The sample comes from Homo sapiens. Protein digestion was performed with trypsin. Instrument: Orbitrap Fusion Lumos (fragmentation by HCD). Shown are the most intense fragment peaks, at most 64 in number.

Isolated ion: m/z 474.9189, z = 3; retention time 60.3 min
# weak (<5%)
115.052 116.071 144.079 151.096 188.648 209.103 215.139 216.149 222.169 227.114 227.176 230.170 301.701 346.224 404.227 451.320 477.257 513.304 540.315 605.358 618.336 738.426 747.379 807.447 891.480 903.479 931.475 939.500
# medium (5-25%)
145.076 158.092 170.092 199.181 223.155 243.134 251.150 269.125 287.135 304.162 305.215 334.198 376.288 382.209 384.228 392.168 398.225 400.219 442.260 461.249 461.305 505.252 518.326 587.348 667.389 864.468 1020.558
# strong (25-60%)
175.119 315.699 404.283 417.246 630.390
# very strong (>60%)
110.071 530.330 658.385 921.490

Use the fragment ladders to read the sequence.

Taking the precursor at m/z 474.9189 with its charge of 3+, we get a neutral mass of 1421.735 Da.

The y series is read from the C-terminus and starts from water plus a proton (19.018):
y1 175.119: +156.101 = R
y2 304.162: +129.043 = E
y3 417.246: +113.084 = L/I
y4 530.330: +113.084 = L/I
y5 667.389: +137.059 = H
y6 738.426: +71.037 = A
Subtract the last y ion from the whole peptide (MH+): 684.32 = an unread stretch

b ions in order from the N-terminus, measured from a proton (1.007):
b1 404.283: +403.276 = V with the terminal +304.21
b2 461.305: +57.022 = G
b3 518.326: +57.021 = G

Joining the ladders at b 518.326 and y 738.426: 167.00 = S(+79.97)

Result: [+304.2071]-VGGS[+79.9663]AHLLER, 1421.735 Da (calculated). Caveat: nothing in these steps tells L from I.

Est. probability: 99%
Ions assigned:
- y1, 175.119
- y2, 304.162
- y3, 417.246
- y4, 530.330
- y5, 667.389
- y5(2+), 334.198
- y6, 738.426
- b1, 404.283
- b2, 461.305
- b3, 518.326
- y1-17, 158.092
- y2-17, 287.135
- y3-17, 400.219
- y4-17, 513.304
- y7-98, 807.447
- y7-98(2+), 404.227
- y8-98, 864.468
- y9-98, 921.490
- y9-98(2+), 461.249
- b4-98, 587.348
- b5-98, 658.385
- b6-98(2+), 398.225
- a1, 376.288
- parent-98(3+), 442.260
- LL-28 internal, 199.181
- AH internal, 209.103
- LE-28 internal, 215.139
- HL-28 internal, 223.155
- LL internal, 227.176
- LE internal, 243.134
- HL internal, 251.150
- Imm-H, 110.071
- whole tag, 305.215